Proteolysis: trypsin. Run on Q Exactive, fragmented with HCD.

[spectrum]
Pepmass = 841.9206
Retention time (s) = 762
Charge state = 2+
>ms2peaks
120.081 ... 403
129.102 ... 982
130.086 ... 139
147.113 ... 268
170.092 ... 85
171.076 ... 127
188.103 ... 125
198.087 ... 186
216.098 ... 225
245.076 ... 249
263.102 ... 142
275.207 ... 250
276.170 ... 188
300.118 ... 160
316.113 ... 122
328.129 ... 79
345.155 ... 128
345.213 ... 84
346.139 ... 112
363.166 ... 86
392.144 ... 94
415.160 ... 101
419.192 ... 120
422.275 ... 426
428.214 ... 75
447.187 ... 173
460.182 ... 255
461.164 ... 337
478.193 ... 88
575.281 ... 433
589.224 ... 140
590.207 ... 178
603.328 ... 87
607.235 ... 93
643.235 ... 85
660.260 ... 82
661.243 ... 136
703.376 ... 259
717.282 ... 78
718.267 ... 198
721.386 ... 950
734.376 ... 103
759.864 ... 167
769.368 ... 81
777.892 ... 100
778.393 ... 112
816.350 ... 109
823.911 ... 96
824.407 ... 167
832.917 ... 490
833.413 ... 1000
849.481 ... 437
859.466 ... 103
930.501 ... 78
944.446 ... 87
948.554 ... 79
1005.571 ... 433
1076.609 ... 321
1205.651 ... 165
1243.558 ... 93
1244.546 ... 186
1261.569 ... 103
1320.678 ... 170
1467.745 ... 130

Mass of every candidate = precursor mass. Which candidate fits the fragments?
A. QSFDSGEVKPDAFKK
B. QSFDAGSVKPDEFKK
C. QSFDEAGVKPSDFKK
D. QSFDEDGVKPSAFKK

QSFDEAGVKPSDFKK, labeled C. Matches among the b and y ions: 13 for A, 13 for B, 19 for C and 15 for D.

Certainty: very strong
Assigned peaks:
m/z 147.113: y1+
m/z 275.207: y2+
m/z 422.275: y3+
m/z 721.386: y6+
m/z 849.481: y7+
m/z 948.554: y8+
m/z 1005.571: y9+
m/z 1076.609: y10+
m/z 1205.651: y11+
m/z 603.328: y11++
m/z 1320.678: y12+
m/z 1467.745: y13+
m/z 734.376: y13++
m/z 777.892: y14++
m/z 216.098: b2+
m/z 363.166: b3+
m/z 478.193: b4+
m/z 607.235: b5+
m/z 1261.569: b12+
m/z 129.102: y1-H2O+
m/z 130.086: y1-NH3+
m/z 703.376: y6-H2O+
m/z 198.087: b2-H2O+
m/z 345.155: b3-H2O+
m/z 346.139: b3-NH3+
m/z 460.182: b4-H2O+
m/z 461.164: b4-NH3+
m/z 589.224: b5-H2O+
m/z 590.207: b5-NH3+
m/z 660.260: b6-H2O+
m/z 661.243: b6-NH3+
m/z 717.282: b7-H2O+
m/z 718.267: b7-NH3+
m/z 816.350: b8-H2O+
m/z 944.446: b9-H2O+
m/z 1243.558: b12-H2O+
m/z 1244.546: b12-NH3+
m/z 759.864: b14-H2O++
m/z 188.103: a2+
m/z 832.917: prec-H2O++
m/z 833.413: prec-NH3++
m/z 245.076: internal DE
m/z 263.102: internal FD
m/z 276.170: internal FK
m/z 300.118: internal PSD
m/z 316.113: internal DEA
m/z 392.144: internal FDE
m/z 428.214: internal KPSD
m/z 447.187: internal PSDF
m/z 575.281: internal PSDFK
m/z 120.081: immonium F
m/z 778.393: y14++ isotope